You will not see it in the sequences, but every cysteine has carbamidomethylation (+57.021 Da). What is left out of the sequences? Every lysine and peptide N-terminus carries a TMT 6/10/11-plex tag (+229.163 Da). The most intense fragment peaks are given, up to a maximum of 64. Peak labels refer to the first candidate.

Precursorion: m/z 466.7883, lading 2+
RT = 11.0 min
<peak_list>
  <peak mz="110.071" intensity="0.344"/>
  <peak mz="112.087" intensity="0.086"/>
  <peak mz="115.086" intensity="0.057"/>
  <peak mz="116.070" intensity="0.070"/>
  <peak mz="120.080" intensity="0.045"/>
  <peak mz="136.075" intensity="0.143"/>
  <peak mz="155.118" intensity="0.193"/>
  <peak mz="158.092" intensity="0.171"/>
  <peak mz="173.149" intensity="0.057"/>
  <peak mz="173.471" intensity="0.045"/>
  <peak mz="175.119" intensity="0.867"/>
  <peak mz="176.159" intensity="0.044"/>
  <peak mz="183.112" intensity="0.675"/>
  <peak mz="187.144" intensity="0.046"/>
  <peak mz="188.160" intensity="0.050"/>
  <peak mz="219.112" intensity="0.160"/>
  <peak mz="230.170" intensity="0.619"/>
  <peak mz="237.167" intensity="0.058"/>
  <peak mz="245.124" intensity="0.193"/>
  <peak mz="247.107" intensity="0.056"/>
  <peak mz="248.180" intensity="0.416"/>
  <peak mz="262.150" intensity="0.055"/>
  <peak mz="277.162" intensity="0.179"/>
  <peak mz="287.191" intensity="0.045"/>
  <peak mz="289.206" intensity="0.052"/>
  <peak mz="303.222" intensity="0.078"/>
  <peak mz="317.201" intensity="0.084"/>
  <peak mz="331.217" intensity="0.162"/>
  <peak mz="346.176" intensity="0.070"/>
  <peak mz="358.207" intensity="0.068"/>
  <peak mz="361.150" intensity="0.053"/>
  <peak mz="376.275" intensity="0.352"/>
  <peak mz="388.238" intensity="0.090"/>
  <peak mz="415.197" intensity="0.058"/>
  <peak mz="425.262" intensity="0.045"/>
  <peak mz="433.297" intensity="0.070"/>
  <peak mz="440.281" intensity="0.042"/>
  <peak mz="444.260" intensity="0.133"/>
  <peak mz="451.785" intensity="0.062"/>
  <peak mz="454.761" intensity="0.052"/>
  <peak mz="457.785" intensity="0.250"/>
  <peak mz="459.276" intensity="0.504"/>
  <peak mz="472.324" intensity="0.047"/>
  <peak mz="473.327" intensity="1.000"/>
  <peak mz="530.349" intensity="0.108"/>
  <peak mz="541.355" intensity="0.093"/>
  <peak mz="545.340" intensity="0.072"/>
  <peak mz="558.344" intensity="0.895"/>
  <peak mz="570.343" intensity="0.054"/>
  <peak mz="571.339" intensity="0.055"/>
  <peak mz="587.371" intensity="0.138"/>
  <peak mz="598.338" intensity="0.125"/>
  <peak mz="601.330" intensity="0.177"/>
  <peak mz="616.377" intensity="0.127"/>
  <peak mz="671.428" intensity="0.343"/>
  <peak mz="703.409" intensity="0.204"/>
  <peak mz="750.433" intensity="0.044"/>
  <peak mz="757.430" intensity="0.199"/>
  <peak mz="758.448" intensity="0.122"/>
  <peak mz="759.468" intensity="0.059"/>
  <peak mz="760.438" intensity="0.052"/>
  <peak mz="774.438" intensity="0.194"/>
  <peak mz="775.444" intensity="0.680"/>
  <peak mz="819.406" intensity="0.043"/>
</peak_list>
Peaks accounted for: 112.087 [imm R-NH3]; 158.092 [y1-NH3]; 175.119 [y1]; 230.170 [whole tag]; 245.124 [y2-NH3]; 262.150 [y2]; 289.206 [a1]; 317.201 [b1]; 358.207 [y3-NH3]; 388.238 [b2]; 457.785 [p-H2O 2+]; 459.276 [b3]; 530.349 [a4]; 545.340 [y5]; 558.344 [b4]; 616.377 [y6]; 671.428 [b5]
Call: SAAVISR
Certainty: more likely than not
Alternative assignments: SAAVLSR - less likely
The sequence fits with Ile and with Leu.
Neutral mass: 931.562 Da

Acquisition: Origin (species): Thermochaetoides thermophila. The sample: strain: CGMCC 3.17990; material: mycelium; medium: CCM medium; time: 3 days growth; temperature: 30, 50 and 55 °C mixed in one TMT set; fraction: 18. The digest was prepared with trypsin. Instrument: Q Exactive Plus, HCD.